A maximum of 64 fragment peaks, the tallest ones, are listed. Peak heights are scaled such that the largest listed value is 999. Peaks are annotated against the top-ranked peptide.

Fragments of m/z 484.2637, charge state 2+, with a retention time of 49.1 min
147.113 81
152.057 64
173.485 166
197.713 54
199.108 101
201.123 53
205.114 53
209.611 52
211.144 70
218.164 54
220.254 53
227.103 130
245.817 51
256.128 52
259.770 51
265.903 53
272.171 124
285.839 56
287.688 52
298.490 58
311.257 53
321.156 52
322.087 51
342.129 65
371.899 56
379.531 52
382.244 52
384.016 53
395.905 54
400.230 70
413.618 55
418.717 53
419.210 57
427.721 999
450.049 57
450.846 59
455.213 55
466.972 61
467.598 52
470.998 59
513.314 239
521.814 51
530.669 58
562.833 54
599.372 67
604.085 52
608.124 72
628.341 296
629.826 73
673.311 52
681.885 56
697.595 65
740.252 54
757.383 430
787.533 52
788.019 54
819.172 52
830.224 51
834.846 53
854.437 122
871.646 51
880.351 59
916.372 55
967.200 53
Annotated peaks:
mz,ion
272.171,y2
400.230,y3
513.314,y4
628.341,y5
757.383,y6
854.437,y7
427.721,y7 2+
211.144,b2
455.213,b4
418.717,y7-H2O 2+
419.210,y7-NH3 2+
199.108,internal PE-CO
227.103,internal PE
342.129,internal PED
Best match: LPEDLQPR
Chance of being right: 99%
Calculated mass: 966.5134 Da
Precursor error: -0.6 ppm
Explained intensity: 49%
Bonds covered: 6 of 7
Residues whose order the peaks leave open: P7-R8

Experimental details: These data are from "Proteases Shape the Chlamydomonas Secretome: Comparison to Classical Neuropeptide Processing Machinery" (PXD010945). Biological source: Chlamydomonas reinhardtii. Soluble mating secretome separated by SDS-PAGE, gel slices in-gel digested with trypsin; nanoUPLC C18 reversed-phase, 3-35% acetonitrile gradient, Orbitrap Fusion DDA; Mascot search. Experimental condition: material: soluble secretome of mating gametes; extract: SDS-PAGE gel slice, tryptic digest. The protein sample was treated with trypsin for digestion. Acquisition instrument: Orbitrap Fusion.